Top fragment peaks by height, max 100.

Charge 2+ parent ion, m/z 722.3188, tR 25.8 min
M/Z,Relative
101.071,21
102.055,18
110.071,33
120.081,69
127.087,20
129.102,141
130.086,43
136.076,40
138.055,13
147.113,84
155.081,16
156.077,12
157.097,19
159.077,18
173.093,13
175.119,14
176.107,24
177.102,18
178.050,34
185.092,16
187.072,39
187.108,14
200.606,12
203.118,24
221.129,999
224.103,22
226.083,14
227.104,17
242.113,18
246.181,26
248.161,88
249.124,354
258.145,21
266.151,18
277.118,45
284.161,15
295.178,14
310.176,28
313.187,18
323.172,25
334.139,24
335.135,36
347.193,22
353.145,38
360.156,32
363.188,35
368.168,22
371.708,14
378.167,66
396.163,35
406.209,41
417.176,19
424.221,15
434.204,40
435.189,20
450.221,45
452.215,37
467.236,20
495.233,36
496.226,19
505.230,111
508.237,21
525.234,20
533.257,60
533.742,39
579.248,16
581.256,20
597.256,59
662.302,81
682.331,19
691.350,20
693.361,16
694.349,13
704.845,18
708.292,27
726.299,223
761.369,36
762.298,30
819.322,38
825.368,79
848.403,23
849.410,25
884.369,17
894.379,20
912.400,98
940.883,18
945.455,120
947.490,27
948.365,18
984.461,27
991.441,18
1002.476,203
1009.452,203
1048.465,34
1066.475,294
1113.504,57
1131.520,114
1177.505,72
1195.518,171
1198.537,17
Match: TFEGPSVEM[Oxidation]SDTK
Confidence in the match: 0.99
Next best: n/a
Theoretical neutral mass: 1442.6235 Da
Mass error: -0.3 ppm
Share of listed intensity explained: 78%
Bonds covered: 11 of 12
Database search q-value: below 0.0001
Order not shown by the fragments: T1-F2
Interpreted peaks: immonium E = 102.055, immonium F = 120.081, int(GP-CO) = 127.087, y(1)-H2O = 129.102, y(1)-NH3 = 130.086, y(1) = 147.113, int(GP) = 155.081, int(PS-CO) = 157.097, int(EG-CO) = 159.077, int(PS) = 185.092, int(EG) = 187.072, int(SV) = 187.108, a(2) = 221.129, int(GPS-H2O) = 224.103, int(GPS) = 242.113, y(2) = 248.161, b(2) = 249.124, int(PSV-H2O) = 266.151, int(FE) = 277.118, int(PSV) = 284.161, int(FEG) = 334.139, b(3)-H2O = 360.156, y(3) = 363.188, b(3) = 378.167, b(4)-H2O = 417.176, b(4) = 435.189, y(4) = 450.221, y(9)-H2O 2+ = 496.226, y(9) 2+ = 505.230, y(5)-CH4SO = 533.257, y(10) 2+ = 533.742, y(5)-H2O = 579.248, y(5) = 597.256, y(6)-CH4SO = 662.302, y(6)-H2O = 708.292, y(6) = 726.299, y(7)-CH4SO = 761.369, y(7) = 825.368, y(8)-CH4SO = 848.403, y(8) = 912.400, y(9)-CH4SO = 945.455, y(9)-H2O = 991.441, y(10)-CH4SO = 1002.476, y(9) = 1009.452, y(10)-H2O = 1048.465, y(10) = 1066.475, y(11)-CH4SO = 1131.520, y(11)-H2O = 1177.505, y(11) = 1195.518

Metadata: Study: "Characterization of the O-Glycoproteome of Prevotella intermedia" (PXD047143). The sample material stems from Prevotella intermedia ATCC 25611 = DSM 20706. Experimental condition: strain: ATCC 25611. Protease for the digest: trypsin. Mass spectrometer used: Orbitrap Fusion Lumos.